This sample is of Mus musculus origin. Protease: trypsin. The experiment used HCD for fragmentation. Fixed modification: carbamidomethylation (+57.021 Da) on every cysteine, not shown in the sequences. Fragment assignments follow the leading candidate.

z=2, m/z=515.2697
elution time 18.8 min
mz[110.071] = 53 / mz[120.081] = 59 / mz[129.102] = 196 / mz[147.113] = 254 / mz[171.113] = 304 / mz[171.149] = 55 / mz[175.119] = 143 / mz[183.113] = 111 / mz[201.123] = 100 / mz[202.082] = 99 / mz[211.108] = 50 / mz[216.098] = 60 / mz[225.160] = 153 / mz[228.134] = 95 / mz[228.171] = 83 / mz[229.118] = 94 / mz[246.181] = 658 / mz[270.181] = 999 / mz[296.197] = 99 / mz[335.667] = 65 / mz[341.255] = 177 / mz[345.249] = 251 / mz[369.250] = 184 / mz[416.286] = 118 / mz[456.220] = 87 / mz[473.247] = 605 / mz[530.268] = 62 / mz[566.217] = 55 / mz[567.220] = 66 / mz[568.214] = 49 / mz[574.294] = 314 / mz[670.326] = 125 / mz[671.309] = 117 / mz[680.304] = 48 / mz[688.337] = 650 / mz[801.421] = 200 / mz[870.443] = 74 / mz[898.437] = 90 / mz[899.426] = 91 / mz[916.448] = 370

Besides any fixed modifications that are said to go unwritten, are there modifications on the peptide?
Yes - formylation on S2.

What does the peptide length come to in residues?
9 residues in total.

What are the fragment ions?
y1 +R = 175.119 | y4 +PNS = 473.247 | y5 +T = 574.294 | y6 +N = 688.337 | y7 +I = 801.421 | y8 +S[+27.9949] = 916.448 | b2 +LS[+27.9949] = 229.118 | y4-NH3 = 456.220 | y6-H2O = 670.326 | y6-NH3 = 671.309 | y6-H2O(2+) = 335.667 | y8-H2O = 898.437 | y8-NH3 = 899.426 | b2-H2O = 211.108 | a2 = 201.123 | internal NS = 202.082 | internal NT = 216.098 | internal IN = 228.134

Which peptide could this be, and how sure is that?
LS[+27.9949]INTPNSR 0.85

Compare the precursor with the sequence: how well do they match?
Theory gives m/z 515.2698; the error is then -0.2 ppm.

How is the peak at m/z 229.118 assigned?
m/z 229.118 is identified as b2, representing the first 2 residues (LS), charge 1+.

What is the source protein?
Complement C3 (C3, P01027), residues 409 to 417.